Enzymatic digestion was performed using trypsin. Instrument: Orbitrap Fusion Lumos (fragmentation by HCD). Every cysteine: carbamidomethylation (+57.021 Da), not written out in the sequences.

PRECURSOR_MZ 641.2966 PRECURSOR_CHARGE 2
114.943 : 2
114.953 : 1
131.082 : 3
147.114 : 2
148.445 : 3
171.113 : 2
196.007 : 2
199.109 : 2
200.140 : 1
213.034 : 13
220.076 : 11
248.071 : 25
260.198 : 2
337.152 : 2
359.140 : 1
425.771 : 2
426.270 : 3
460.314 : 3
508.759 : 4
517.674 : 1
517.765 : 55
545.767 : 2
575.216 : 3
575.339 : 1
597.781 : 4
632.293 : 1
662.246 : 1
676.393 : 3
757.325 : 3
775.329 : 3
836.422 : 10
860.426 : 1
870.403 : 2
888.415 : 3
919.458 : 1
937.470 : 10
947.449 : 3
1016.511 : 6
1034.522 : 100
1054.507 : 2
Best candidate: SCPTCTDSLLK
Reliability: 99%
Formula: C51H88N14O20S2 | Precursor mass error: +3.6 ppm | Share of listed intensity explained: 82% | Backbone bonds with an ion: 9 of 10 | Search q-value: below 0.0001 | Precursor neutral mass: 1280.579 Da
Peak assignments: 1034.52 = y9 | 517.77 = y9^2+ | 248.07 = b2 | 220.08 = a2 | 937.47 = y8 | 836.42 = y7 | 1016.51 = y9-H2O | 508.76 = y9-H2O^2+ | 597.78 = y10^2+ | 676.39 = y6 | 460.31 = y4 | 575.22 = internal-PTCTD | 171.11 = internal-PT-CO | 147.11 = y1 | 199.11 = internal-PT | 260.20 = y2 | 919.46 = y8-H2O | 359.14 = internal-CPT | 575.34 = y5 | 662.25 = internal-PTCTDS | 632.29 = p-H2O^2+